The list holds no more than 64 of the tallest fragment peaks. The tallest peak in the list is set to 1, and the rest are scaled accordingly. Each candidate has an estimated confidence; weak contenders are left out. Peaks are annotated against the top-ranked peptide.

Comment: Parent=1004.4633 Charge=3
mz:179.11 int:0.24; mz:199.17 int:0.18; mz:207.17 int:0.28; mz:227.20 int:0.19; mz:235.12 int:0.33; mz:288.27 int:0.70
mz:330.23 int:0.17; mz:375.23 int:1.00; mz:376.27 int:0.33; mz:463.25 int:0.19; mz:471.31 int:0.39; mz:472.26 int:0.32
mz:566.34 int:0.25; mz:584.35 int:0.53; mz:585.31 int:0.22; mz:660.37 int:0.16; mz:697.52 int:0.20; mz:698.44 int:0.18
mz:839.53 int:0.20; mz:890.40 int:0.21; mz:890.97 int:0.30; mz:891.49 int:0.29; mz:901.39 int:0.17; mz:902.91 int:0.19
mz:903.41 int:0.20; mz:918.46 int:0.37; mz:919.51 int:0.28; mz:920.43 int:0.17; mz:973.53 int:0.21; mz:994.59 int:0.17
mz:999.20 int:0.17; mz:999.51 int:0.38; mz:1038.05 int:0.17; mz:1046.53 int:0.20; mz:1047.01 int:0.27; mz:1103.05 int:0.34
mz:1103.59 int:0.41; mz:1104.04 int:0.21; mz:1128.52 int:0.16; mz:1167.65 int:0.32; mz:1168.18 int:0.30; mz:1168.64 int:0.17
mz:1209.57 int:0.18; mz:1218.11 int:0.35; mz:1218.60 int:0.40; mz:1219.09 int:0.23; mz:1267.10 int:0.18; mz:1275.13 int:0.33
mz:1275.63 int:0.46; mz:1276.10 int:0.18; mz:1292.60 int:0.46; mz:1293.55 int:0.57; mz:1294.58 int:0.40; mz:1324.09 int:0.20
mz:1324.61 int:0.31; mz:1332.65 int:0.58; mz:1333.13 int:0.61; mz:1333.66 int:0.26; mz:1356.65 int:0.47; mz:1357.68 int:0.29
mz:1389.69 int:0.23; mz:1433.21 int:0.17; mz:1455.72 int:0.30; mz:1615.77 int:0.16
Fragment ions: y2 at 288.27, y4 at 566.34, y7 at 839.53, y8 at 999.51, y9 at 1128.52, y11 at 1356.65, y12 at 1455.72, y17++ at 1046.53, y18++ at 1103.05, y19++ at 1167.65, y20++ at 1218.11, y21++ at 1275.13, y22++ at 1332.65, b2 at 235.12, b4 at 463.25, b3-H2O at 330.23, b6-H2O at 660.37, b8-NH3 at 903.41, a2 at 207.17, y11 isotope at 1357.68
ID: FSLDNTELEQEHLVNNEC[+57.0215]SSVYDLR (prob. 0.99)
Modifications: carbamidomethylation on C18; Calculated mass: 3010.3614 Da; Intensity explained: 33%; Cleavages seen: 14 of 24; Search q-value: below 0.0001; Protein match: Radical SAM domain protein (Nmar_0742, A9A4E9); Location: 254-278; Species: Nitrosopumilus maritimus; Observed mass: 3010.368 Da

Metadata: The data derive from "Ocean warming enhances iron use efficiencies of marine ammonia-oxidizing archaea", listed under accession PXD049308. Sample: Nitrosopumilus maritimus SCM1. The digest was prepared with trypsin. The peptides were measured on Orbitrap Fusion. Fragment tolerance: 0.5 m/z.